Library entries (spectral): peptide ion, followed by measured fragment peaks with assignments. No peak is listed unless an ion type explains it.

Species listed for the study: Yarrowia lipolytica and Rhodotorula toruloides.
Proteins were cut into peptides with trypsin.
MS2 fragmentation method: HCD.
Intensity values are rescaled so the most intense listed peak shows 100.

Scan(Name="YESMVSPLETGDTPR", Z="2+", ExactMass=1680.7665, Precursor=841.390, m_z=[136.076, 265.119, 293.114, 362.135, 373.220, 380.147, 493.175, 646.321, 775.353, 985.500, 1072.532, 1171.601, 1302.645, 1389.682], i=[20, 7, 11, 12, 8, 20, 6, 9, 8, 61, 100, 25, 9, 16], ann=["imm Y", "a2", "b2", "b3-H2O", "y3", "b3", "b4-H2O", "y6", "y7", "y9", "y10", "y11", "y12", "y13"])
Confidence in the match: almost certain